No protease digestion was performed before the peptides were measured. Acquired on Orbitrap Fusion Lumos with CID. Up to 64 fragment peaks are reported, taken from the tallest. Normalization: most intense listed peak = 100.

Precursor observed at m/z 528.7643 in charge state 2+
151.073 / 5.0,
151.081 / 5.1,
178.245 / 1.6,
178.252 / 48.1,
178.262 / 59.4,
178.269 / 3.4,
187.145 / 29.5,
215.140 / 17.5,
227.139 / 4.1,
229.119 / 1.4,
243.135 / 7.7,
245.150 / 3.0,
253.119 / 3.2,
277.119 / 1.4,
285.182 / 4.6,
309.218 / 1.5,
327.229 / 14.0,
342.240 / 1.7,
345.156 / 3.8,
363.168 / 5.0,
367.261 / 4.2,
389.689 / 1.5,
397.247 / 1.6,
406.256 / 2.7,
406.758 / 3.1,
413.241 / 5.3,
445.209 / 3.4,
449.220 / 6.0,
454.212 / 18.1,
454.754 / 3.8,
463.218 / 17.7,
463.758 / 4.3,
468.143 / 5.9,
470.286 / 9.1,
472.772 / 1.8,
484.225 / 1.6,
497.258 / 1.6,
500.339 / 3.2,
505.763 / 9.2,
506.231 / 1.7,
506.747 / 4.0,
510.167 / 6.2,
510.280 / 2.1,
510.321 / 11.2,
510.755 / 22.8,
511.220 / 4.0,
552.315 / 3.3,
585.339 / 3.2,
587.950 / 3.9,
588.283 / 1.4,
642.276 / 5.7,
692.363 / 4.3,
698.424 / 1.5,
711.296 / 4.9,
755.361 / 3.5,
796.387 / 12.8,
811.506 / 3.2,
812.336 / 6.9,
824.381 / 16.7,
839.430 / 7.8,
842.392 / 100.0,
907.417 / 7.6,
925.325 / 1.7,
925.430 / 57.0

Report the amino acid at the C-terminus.
Leucine or isoleucine (L/I).

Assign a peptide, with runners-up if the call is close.
TLSLHEDEL, 99%

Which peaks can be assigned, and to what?
a2: 187.15
b2: 215.14
y2-H2O: 243.14
b7-H2O 2+: 389.69
b4-H2O: 397.25
b8-H2O 2+: 454.21
b8 2+: 463.22
b5: 552.32
y5: 642.28
y6: 755.36
b7: 796.39
y7-H2O: 824.38
y7: 842.39
b8-H2O: 907.42
b8: 925.43

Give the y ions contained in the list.
y5, y6 and y7.

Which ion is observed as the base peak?
At m/z 842.392 the ion is y7, which denotes the last 7 residues (SLHEDEL), charge 1+.